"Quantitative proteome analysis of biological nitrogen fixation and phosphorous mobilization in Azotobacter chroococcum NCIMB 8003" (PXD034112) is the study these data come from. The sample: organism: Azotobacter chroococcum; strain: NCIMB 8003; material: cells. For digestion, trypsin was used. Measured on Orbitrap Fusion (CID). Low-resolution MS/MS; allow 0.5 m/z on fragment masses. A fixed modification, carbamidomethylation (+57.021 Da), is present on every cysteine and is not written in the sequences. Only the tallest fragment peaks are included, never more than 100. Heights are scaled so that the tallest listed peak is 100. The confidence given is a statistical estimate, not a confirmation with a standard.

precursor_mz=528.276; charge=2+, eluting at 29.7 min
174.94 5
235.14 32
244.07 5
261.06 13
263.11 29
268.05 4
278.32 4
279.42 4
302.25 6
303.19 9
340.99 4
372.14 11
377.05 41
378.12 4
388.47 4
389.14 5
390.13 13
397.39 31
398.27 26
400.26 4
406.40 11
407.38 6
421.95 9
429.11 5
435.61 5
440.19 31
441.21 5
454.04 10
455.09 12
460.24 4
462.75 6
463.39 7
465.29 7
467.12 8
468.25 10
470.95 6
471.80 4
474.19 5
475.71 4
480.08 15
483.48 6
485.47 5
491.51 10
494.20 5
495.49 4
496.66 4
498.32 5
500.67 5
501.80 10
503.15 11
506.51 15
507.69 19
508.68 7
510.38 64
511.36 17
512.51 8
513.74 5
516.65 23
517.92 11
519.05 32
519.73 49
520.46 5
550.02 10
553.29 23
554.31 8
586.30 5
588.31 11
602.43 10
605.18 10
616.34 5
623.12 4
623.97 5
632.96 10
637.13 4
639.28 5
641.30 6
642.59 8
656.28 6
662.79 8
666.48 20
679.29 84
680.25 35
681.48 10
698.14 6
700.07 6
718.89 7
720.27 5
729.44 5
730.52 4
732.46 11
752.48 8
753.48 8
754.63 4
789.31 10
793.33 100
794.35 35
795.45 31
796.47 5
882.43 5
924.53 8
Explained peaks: 519.73 precursor-H2O(2+), 440.19 y3, 795.45 y6, 553.29 y4, 666.48 y5, 261.06 b2, 390.13 b3, 588.31 a5, 372.14 b3-H2O, 503.15 b4, 303.19 y2, 753.48 b6, 554.31 y4 iso1, 924.53 y7, 616.34 b5, 796.47 y6 iso1, 441.21 y3 iso1, 754.63 b6 iso1
Matches:
#1 MEELLHQR | 99%
PTMs: none; Formula: C44H74N14O14S; Bond coverage: 6 of 7; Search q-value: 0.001; Measured neutral mass: 1054.537 Da; Residues the ladder does not order: Q7-R8